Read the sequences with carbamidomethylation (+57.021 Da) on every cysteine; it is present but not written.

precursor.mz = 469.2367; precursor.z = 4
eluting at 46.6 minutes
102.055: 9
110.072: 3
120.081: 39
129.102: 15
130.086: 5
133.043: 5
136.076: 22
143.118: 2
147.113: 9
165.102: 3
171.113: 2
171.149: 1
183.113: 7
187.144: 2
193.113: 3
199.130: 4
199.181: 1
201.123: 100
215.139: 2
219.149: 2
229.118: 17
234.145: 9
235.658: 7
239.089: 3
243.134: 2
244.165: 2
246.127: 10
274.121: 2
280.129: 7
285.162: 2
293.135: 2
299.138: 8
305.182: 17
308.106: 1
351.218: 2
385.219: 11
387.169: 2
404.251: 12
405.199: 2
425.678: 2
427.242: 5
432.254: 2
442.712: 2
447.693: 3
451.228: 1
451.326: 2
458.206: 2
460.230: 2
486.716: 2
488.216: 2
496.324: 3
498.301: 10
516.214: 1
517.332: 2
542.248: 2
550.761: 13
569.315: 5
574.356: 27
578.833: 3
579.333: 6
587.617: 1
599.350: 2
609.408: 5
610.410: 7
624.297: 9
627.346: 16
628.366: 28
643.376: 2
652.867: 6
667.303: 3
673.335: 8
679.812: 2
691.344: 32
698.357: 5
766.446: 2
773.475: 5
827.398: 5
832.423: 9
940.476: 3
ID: IRDLEFCLEEHREK
Match confidence: 99%
Chemical formula: C80H128N24O26S; Intensity explained: 30%; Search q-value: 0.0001; From protein: Liprin-beta-1 (Ppfibp1, Q8C8U0); Position in protein: 134-147; Species: Mus musculus; Measured neutral mass: 1872.918 Da; Stretches of unproven order: R2-D3, R12-E13
Peak labels:
147.113	y_1
432.254	y_3
569.315	y_4
285.162	y_4 2+
698.357	y_5
827.398	y_6
940.476	y_7
550.761	y_8 2+
624.297	y_9 2+
587.617	y_13 3+
385.219	b_3
193.113	b_3 2+
498.301	b_4
627.346	b_5
129.102	y_1-H2O
130.086	y_1-NH3
405.199	y_6-H2O 2+
542.248	y_8-NH3 2+
679.812	y_10-H2O 2+
599.350	a_5
102.055	E immonium
110.072	H immonium
120.081	F immonium
133.043	C(cam) immonium

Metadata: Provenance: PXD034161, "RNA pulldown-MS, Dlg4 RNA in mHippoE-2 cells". The analysed material came from Mus musculus. The peptides come from proteins digested with trypsin. The data come from Q Exactive HF.